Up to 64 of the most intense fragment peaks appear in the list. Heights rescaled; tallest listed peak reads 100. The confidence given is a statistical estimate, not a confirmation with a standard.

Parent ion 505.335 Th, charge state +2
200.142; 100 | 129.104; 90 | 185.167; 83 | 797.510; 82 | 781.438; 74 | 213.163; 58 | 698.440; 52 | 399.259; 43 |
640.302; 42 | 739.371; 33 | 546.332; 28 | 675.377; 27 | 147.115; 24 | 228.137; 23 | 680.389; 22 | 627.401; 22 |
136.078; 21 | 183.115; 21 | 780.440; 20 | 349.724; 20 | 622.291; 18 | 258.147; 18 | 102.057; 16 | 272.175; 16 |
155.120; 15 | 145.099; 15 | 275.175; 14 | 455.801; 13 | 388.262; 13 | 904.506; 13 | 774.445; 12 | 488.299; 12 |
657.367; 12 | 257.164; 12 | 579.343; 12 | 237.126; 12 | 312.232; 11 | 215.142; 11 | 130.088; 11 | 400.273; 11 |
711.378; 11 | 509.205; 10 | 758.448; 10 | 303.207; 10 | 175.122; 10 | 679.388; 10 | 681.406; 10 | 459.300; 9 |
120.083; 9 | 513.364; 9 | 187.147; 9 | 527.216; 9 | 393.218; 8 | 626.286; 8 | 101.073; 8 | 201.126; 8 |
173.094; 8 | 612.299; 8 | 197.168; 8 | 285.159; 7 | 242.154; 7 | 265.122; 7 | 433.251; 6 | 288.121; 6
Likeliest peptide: VIVANLKPR (confidence 0.99)
PTMs: none | Elemental formula: C46H84N14O11 | Theoretical neutral mass: 1008.6444 Da | Cleavages seen: 7 of 8 | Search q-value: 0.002
Fragment assignments: 175.122 [y1], 272.175 [y2], 400.273 [y3], 627.401 [y5], 698.440 [y6], 349.724 [y6(2+)], 797.510 [y7], 399.259 [y7(2+)], 455.801 [y8(2+)], 213.163 [b2], 312.232 [b3], 185.167 [a2], 285.159 [internal-VAN]

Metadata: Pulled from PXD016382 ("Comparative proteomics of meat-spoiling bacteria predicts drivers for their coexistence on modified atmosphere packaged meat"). Conditions of this sample: material: bacterial cells; medium: meat simulation medium; time: exponential growth phase. The proteins underwent trypsin digestion. Fragmentation: HCD; instrument: Q Exactive HF-X.